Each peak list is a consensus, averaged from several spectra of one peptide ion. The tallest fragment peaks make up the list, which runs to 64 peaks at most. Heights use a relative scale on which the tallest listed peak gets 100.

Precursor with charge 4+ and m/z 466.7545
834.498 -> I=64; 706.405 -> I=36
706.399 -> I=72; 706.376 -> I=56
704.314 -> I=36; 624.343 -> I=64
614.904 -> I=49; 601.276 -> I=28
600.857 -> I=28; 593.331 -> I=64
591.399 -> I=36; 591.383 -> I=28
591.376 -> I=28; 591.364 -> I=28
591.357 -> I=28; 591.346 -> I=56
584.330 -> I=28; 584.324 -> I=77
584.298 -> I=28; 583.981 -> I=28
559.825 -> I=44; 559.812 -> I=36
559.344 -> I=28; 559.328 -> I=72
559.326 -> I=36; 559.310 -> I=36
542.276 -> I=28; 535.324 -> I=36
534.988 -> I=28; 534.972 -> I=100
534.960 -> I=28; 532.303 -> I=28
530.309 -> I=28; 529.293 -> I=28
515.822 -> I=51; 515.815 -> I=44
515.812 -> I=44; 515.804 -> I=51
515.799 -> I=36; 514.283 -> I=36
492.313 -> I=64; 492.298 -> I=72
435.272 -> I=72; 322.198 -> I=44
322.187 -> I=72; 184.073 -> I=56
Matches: {"NFDKIESPVKDVGLFR": "very high, 99%"}
Modifications: none; Molecular formula: C85H134N22O25; Share of listed intensity explained: 32%; Order not fixed by the main ion series: D3-E6, P8-V9, F15-R16
Labelled peaks:
834.498 -> I=64 [y7+]; 706.405 -> I=36 [unknown]
706.399 -> I=72 [y6+]; 706.376 -> I=56 [b13-H2O++]
704.314 -> I=36 [unknown]; 624.343 -> I=64 [unknown]
614.904 -> I=49 [unknown]; 601.276 -> I=28 [unknown]
600.857 -> I=28 [unknown]; 593.331 -> I=64 [unknown]
591.399 -> I=36 [unknown]; 591.383 -> I=28 [unknown]
591.376 -> I=28 [unknown]; 591.364 -> I=28 [y5+]
591.357 -> I=28 [unknown]; 591.346 -> I=56 [unknown]
584.330 -> I=28 [unknown]; 584.324 -> I=77 [unknown]
584.298 -> I=28 [unknown]; 583.981 -> I=28 [y15+++]
559.825 -> I=44 [unknown]; 559.812 -> I=36 [unknown]
559.344 -> I=28 [unknown]; 559.328 -> I=72 [unknown]
559.326 -> I=36 [y10++]; 559.310 -> I=36 [unknown]
542.276 -> I=28 [unknown]; 535.324 -> I=36 [unknown]
534.988 -> I=28 [unknown]; 534.972 -> I=100 [y14+++]
534.960 -> I=28 [unknown]; 532.303 -> I=28 [unknown]
530.309 -> I=28 [unknown]; 529.293 -> I=28 [unknown]
515.822 -> I=51 [unknown]; 515.815 -> I=44 [unknown]
515.812 -> I=44 [unknown]; 515.804 -> I=51 [y9++]
515.799 -> I=36 [unknown]; 514.283 -> I=36 [unknown]
492.313 -> I=64 [unknown]; 492.298 -> I=72 [y4+]
435.272 -> I=72 [y3+]; 322.198 -> I=44 [unknown]
322.187 -> I=72 [y2+]; 184.073 -> I=56 [unknown]

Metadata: Sample from Zea mays. Fragmented by CID.